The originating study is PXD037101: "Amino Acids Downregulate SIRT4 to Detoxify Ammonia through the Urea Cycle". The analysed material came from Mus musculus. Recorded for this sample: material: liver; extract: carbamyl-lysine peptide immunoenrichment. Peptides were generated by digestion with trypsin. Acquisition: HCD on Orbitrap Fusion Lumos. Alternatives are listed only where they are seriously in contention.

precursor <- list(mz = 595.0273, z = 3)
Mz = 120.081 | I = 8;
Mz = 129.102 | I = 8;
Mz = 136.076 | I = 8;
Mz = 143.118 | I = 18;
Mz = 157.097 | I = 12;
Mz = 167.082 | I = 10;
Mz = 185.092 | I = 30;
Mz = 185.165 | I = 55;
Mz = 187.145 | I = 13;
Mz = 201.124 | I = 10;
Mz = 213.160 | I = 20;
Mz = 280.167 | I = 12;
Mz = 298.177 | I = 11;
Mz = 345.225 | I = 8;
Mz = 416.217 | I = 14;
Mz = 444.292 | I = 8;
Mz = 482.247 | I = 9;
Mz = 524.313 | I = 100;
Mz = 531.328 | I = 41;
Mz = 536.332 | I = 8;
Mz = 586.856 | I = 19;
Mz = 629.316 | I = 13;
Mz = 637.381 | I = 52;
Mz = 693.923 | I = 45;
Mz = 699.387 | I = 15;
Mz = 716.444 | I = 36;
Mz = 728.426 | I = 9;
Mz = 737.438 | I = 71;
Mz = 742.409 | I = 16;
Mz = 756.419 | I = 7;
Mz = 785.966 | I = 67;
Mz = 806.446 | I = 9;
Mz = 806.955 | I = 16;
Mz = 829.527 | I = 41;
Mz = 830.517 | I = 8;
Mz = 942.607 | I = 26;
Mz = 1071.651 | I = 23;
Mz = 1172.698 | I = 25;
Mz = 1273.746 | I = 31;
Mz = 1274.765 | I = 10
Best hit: VLPSITTEILK[Carbamidomethyl]SVVAR (confidence 90%)
Formula: C80H143N21O24
Theoretical neutral mass: 1782.0615 Da
Error: -0.8 ppm
Backbone bonds with an ion: 12 of 15
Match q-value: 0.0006
Precursor neutral mass: 1782.060 Da
Stretches of unproven order: V1-L2, V14-R16
Ions assigned:
524.313 → y(14) 3+
737.438 → y(13) 2+
785.966 → y(14) 2+
185.165 → a(2)
637.381 → y(11) 2+
693.923 → y(12) 2+
829.527 → y(7)
531.328 → y(5)
716.444 → y(6)
1273.746 → y(11)
185.092 → int(PS)
942.607 → y(8)
1172.698 → y(10)
1071.651 → y(9)
213.160 → b(2)
586.856 → y(10) 2+
629.316 → int(PSITTE)
157.097 → int(PS-CO)
280.167 → int(LPS-H2O)
298.177 → int(LPS)
167.082 → int(PS-H2O)
201.124 → int(SI)
728.426 → y(13)-H2O 2+
444.292 → y(4)
345.225 → y(3)
536.332 → y(9) 2+